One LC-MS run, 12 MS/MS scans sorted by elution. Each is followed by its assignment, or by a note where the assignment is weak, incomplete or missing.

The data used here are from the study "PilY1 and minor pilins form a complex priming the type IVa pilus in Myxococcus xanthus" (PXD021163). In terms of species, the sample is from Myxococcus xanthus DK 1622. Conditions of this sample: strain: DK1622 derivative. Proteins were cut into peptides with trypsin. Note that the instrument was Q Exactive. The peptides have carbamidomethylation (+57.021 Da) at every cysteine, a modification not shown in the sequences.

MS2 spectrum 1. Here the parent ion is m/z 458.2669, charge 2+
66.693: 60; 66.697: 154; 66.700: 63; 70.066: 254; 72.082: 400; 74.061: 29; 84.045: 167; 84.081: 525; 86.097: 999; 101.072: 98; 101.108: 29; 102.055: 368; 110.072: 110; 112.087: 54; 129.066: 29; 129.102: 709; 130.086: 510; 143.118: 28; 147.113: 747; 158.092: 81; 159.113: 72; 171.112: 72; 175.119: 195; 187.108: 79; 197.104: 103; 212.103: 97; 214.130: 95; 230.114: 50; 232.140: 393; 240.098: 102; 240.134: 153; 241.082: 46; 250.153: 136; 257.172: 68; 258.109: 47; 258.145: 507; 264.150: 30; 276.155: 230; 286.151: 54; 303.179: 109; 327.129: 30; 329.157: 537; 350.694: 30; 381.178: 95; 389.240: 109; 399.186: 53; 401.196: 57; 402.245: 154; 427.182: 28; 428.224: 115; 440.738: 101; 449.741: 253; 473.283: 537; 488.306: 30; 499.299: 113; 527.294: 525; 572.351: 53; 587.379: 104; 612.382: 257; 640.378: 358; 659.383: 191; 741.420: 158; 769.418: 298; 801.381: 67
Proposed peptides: unknown
Precursor neutral mass: 914.519 Da

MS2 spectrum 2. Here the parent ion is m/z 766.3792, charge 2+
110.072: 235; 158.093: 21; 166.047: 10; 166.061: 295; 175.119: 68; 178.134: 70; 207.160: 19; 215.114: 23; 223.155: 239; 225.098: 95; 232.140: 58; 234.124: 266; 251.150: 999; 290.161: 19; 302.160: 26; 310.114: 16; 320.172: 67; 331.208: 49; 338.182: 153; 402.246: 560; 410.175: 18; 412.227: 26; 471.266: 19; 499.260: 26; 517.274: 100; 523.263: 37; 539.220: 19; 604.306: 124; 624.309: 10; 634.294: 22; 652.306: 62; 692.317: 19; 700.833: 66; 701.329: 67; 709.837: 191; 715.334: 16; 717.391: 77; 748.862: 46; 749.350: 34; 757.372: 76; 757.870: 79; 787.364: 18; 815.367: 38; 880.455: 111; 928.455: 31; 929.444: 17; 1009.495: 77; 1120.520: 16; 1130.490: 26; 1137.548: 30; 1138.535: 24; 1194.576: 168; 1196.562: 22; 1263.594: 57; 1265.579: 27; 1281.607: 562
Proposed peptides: no confident match
Precursor neutral mass: 1530.744 Da

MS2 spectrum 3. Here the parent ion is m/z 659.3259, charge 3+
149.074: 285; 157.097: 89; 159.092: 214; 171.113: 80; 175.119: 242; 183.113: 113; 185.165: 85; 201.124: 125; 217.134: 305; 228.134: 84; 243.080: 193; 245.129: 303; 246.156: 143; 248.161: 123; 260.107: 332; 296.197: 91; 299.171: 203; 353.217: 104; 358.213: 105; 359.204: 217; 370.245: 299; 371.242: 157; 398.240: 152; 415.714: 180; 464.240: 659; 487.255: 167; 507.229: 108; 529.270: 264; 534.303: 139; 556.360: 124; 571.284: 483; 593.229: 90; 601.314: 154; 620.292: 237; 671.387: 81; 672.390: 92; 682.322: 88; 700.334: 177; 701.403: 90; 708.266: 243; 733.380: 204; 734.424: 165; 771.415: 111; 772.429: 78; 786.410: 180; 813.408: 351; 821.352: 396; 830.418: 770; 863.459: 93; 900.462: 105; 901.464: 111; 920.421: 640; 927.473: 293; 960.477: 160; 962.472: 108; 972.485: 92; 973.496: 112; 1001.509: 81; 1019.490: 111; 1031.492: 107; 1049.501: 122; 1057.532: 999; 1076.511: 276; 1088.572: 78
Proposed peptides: no reliable match
Precursor neutral mass: 1974.956 Da

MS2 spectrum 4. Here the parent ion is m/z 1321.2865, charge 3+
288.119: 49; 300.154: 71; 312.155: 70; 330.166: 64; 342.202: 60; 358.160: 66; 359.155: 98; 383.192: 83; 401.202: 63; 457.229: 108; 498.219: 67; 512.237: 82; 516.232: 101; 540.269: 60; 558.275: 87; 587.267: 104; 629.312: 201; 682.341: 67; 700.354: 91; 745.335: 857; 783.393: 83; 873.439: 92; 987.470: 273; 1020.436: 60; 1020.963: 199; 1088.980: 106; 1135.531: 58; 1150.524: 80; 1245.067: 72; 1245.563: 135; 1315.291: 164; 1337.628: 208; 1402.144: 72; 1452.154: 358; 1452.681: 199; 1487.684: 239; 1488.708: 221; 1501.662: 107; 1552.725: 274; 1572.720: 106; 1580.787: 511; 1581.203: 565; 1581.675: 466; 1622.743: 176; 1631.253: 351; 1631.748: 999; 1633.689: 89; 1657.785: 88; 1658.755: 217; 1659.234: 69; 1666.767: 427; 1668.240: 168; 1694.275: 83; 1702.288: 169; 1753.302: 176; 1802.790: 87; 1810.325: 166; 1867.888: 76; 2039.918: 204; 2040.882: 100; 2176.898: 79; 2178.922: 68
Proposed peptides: not identified
Precursor neutral mass: 3960.838 Da

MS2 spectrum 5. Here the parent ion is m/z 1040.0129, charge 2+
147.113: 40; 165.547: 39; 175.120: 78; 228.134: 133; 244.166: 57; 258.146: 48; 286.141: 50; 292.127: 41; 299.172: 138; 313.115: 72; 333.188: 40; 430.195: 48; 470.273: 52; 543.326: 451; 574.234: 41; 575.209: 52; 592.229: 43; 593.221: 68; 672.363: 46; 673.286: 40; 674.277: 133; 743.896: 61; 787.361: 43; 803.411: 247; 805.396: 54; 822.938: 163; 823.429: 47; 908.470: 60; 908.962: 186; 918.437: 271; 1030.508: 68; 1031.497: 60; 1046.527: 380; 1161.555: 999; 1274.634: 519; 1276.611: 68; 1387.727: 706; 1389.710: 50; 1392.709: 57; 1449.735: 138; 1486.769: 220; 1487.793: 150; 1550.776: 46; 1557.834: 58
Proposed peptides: unassigned
Precursor neutral mass: 2078.011 Da

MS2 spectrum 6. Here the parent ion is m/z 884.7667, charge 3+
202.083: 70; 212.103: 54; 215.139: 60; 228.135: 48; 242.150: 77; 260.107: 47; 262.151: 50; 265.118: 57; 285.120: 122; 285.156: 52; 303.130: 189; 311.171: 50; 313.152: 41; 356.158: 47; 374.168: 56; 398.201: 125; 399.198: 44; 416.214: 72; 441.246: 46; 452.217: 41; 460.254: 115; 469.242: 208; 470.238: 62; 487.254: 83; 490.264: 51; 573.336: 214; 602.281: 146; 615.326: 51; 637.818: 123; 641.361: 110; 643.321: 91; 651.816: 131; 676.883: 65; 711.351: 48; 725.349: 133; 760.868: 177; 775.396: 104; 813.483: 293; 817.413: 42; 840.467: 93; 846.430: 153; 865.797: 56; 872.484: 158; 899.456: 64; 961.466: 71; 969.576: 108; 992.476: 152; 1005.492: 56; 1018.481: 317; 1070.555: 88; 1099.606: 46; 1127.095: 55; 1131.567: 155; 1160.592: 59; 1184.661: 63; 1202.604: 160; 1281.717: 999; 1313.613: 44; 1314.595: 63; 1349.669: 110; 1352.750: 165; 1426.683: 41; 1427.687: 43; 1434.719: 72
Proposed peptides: no reliable match
Precursor neutral mass: 2651.278 Da

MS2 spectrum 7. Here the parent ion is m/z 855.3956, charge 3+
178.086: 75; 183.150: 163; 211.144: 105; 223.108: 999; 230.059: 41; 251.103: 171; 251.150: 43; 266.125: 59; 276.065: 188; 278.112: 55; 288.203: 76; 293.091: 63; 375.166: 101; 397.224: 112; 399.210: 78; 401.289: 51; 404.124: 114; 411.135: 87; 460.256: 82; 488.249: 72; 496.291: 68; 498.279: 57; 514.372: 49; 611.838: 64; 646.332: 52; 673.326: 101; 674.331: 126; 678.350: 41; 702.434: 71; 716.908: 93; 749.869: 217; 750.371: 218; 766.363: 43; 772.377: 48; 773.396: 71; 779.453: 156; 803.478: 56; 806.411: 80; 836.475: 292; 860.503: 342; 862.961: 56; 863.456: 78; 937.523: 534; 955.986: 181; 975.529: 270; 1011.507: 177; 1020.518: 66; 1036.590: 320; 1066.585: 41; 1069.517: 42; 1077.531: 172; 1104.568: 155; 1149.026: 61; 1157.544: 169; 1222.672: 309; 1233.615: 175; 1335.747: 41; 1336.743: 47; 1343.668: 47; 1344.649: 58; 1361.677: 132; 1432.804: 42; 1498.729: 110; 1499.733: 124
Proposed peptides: none found
Precursor neutral mass: 2563.165 Da
Seems to contain ions of: GGYPIWVTGPALVHSR (2+, m/z 855.46): b3 278.11, b4 375.17, y3 399.21, b5 488.25, y4 498.28, b6 674.33, b7 773.40, y7 779.45, y8 836.48, y9 937.52, y10 1036.59, y11 1222.67, y12 1335.75, y13 1432.80

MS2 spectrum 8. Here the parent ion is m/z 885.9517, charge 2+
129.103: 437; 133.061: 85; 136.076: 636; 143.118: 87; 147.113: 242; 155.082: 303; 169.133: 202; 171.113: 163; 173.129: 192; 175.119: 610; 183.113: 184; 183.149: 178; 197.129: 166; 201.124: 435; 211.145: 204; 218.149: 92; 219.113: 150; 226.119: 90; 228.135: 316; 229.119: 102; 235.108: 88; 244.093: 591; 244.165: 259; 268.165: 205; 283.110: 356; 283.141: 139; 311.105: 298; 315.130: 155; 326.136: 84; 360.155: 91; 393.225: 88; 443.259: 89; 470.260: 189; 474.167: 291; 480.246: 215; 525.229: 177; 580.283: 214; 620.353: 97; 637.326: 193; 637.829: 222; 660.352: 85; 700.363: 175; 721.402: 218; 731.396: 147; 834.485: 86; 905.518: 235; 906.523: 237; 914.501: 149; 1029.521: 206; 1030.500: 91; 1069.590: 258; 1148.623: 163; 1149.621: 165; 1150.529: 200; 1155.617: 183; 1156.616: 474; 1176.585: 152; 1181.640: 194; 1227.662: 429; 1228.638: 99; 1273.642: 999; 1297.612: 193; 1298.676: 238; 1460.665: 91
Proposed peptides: no reliable match
Precursor neutral mass: 1769.889 Da

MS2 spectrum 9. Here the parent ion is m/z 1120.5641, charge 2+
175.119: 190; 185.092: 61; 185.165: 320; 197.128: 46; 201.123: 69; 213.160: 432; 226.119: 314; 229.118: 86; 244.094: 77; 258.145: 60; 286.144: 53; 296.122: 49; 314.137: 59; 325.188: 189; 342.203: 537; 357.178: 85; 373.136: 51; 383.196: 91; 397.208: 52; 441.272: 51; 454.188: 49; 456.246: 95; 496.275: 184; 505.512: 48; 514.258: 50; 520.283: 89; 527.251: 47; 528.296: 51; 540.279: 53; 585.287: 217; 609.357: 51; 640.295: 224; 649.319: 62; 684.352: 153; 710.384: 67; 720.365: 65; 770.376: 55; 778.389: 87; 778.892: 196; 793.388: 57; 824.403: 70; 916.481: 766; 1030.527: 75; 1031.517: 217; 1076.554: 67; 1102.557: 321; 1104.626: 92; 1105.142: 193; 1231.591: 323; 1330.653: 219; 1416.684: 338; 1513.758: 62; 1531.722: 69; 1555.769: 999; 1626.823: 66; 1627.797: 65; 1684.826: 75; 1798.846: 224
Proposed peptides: unknown
Precursor neutral mass: 2239.114 Da

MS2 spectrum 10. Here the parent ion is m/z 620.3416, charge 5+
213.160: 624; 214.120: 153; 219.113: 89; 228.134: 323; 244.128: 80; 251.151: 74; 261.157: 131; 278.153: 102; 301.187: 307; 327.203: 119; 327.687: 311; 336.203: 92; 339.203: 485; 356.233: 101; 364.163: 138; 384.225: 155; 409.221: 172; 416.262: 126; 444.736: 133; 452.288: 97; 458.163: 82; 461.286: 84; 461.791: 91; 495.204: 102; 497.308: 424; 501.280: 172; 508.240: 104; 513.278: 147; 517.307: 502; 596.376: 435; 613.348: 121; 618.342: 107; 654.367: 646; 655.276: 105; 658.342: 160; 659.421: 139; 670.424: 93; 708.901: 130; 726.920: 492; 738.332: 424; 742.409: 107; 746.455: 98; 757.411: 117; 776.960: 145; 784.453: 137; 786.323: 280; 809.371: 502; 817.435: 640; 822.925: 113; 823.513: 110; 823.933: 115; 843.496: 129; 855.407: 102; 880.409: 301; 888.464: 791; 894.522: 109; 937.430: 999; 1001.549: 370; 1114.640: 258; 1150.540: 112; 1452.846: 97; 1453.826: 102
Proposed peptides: no reliable match
Precursor neutral mass: 3096.672 Da
Seems to contain ions of: MPEHYGALSPILHVVPLQLLAYHTAVAR (5+, m/z 620.14): y4 416.26, b4 495.20, y5 517.31, y6 654.37, b7 786.32, y7 817.44, y8 888.46, y9 1001.55, y10 1114.64

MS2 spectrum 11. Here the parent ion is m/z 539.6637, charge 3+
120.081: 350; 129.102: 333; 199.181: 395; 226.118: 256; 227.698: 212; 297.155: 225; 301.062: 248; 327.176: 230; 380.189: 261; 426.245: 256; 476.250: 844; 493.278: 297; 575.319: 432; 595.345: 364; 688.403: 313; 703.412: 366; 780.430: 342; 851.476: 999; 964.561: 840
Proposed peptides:
  PANPLPILIIVTNNK (confidence 90%)
Modifications: none
Precursor neutral mass: 1615.969 Da
Annotated peaks:
476.25,y4
575.32,y5
703.41,b7
129.10,y1-18
688.40,y6
493.28,b5
380.19,b4

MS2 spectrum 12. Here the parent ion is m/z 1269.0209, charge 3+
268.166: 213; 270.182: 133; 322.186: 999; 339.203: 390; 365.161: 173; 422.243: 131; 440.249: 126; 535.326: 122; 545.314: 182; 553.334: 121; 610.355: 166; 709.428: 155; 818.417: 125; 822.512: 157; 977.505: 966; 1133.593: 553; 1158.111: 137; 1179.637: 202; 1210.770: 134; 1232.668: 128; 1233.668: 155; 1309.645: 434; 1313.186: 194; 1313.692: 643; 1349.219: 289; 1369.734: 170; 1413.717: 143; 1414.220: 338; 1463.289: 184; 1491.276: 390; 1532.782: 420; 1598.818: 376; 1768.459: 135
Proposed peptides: none found
Precursor neutral mass: 3804.041 Da